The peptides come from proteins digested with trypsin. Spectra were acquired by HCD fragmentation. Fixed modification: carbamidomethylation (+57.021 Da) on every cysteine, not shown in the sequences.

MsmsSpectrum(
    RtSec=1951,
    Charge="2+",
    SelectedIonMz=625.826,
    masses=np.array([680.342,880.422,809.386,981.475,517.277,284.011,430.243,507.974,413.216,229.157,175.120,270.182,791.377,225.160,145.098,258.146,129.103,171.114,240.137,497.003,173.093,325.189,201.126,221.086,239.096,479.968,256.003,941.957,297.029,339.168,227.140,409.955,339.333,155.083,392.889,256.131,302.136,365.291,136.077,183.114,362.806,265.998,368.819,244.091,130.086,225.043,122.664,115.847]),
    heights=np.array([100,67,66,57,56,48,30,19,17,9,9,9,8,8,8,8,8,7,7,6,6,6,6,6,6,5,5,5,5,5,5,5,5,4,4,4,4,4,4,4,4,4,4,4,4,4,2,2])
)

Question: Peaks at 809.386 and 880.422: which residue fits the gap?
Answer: The gap is 71.036, which matches alanine (A), residue mass 71.037.

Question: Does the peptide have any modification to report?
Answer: Modifications to report: none.

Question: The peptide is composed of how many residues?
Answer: Peptide length = 12 residues.

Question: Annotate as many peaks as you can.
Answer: y6+ (680.342); y8+ (880.422); y7+ (809.386); y9+ (981.475); y5+ (517.277); y4+ (430.243); y4-NH3+ (413.216); y1+ (175.120); b3+ (270.182); y7-H2O+ (791.377); internal TA-CO (145.098); internal GVT (258.146); b2+ (171.114); internal GVT-H2O (240.137); internal TA (173.093); internal VT (201.126); internal TA-H2O (155.083); internal SPA (256.131); internal TAE (302.136); Imm-Y (136.077); internal VT-H2O (183.114)

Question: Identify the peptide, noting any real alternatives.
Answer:
#1 LGVTAEYSPASR (99%)

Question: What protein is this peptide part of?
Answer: Protein HEG homolog 1 (HEG1, Q9ULI3), residues 931 to 942.

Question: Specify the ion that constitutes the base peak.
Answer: The identity of the m/z 680.342 peak is y6+: the last 6 residues (YSPASR), charge 1+.

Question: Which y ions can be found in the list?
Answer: y1, y4, y5, y6, y7, y8 and y9.

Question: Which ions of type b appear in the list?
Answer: b2 and b3.